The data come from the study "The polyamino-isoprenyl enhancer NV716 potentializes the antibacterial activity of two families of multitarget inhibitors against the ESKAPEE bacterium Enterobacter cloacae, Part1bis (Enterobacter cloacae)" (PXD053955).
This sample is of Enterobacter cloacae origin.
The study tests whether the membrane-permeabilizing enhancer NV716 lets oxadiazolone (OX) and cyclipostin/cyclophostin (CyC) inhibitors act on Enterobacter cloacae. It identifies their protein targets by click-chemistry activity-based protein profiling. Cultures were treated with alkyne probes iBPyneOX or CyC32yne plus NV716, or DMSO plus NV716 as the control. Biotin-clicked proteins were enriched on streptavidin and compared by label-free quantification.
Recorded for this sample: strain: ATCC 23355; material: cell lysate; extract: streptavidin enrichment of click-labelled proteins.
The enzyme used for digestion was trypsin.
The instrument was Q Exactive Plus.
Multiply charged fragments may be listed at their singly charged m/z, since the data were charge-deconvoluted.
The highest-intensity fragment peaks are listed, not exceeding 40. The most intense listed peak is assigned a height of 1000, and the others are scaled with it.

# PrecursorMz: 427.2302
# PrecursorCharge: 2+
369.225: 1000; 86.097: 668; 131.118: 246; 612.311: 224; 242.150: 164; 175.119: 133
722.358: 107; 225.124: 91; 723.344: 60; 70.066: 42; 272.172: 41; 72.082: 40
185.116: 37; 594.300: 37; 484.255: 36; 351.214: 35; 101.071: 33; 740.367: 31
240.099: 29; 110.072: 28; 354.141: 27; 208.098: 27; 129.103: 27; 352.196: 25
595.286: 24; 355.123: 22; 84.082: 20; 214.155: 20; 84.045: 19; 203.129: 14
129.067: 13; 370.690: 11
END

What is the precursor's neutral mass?
In daltons, 852.446, from (m/z − 1.00728) × 2.

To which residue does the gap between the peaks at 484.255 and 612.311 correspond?
The gap equals 128.056 and corresponds to glutamine (Q), which has a residue mass of 128.059.

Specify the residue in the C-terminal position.
Arginine, symbol R.

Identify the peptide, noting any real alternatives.
1) LQQDPPR | 99%

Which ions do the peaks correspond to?
175.119,y1 +R
272.172,y2 +P
369.225,y3 +P
484.255,y4 +D
612.311,y5 +Q
740.367,y6 +Q
370.690,y6++
242.150,b2 +LQ
351.214,y3-H2O
594.300,y5-H2O
595.286,y5-NH3
722.358,y6-H2O
723.344,y6-NH3
225.124,b2-NH3
352.196,b3-H2O
214.155,a2
70.066,imm. P
84.045,imm. Q-NH3
86.097,imm. L/I
101.071,imm. Q

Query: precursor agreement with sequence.
Error +0.6 ppm vs. calculated m/z 427.2300.

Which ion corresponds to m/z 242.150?
It is b2 at m/z 242.150: the first 2 residues (LQ), charge 1+.

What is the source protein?
ATP-binding protein Uup (uup, A0A7H8UID7), residues 71 to 77; it is shared, with other genes numbering 1.